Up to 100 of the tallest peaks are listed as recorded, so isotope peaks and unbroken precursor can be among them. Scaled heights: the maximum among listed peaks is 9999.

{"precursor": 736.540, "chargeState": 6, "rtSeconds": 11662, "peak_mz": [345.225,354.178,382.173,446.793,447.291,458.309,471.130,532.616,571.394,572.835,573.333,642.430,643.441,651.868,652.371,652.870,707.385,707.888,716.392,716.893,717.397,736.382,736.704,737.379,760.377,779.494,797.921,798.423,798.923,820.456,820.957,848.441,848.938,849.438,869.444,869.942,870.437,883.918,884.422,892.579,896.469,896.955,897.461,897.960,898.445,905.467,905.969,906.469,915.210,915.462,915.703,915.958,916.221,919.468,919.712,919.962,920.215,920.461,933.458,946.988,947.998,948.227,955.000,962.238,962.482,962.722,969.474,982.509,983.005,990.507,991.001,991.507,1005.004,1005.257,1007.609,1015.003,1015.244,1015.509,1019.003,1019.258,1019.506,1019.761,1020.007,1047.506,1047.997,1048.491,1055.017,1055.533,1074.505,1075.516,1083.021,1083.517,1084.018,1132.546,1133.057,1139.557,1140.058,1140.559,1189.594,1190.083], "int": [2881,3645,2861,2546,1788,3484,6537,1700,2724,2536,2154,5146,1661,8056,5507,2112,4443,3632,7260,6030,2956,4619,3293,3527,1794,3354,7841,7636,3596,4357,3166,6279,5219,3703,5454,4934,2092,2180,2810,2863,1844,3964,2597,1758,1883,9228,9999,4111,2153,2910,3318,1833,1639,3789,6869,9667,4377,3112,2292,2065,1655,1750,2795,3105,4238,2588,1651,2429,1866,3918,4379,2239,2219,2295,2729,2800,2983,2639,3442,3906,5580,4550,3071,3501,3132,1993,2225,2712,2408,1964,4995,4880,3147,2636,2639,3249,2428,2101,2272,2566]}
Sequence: DILGGNGISDEYHVIRHAMNLEAVNTYEGTHDIHALILGR (fairly confident)
Formula: C192H301N57O61S
Calculated mass: 4413.1924 Da
Bond coverage: 14 of 39
Species: Mus musculus
Precursor neutral mass: 4413.196 Da
Residues the ladder does not order: D1-A23, G29-T30, L38-R40
Marked peaks:
ion	m/z
y(3)	345.225
y(4)	458.309
y(5)	571.394
y(6)	642.430
y(7)	779.494
y(8)	892.579
y(8)++	446.793
y(9)	1007.609
y(10)++	572.835
y(12)++	651.868
y(13)++	716.392
y(14)++	797.921
y(15)++	848.441
y(16)++	905.467
y(17)++	955.000
y(13)-H2O++	707.385
y(16)-H2O++	896.469
y(16)-NH3++	896.955
y(8)++ 13C	447.291
y(10)++ 13C	573.333
y(12)++ 13C	652.371
y(12)++ 13C2	652.870
y(13)-H2O++ 13C	707.888
y(13)++ 13C	716.893
y(13)++ 13C2	717.397
y(14)++ 13C	798.423
y(14)++ 13C2	798.923
y(15)++ 13C	848.938
y(15)++ 13C2	849.438
y(16)-NH3++ 13C	897.461
y(16)-NH3++ 13C2	897.960
y(16)++ 13C	905.969
y(16)++ 13C2	906.469

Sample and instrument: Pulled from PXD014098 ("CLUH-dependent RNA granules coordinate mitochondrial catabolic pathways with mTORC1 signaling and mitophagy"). Origin (species): Mus musculus. Experimental condition: material: primary hepatocytes; genotype: liver-specific Cluh knockout. The protease used was trypsin. For these measurements the instrument was Q Exactive and fragmentation was done by HCD.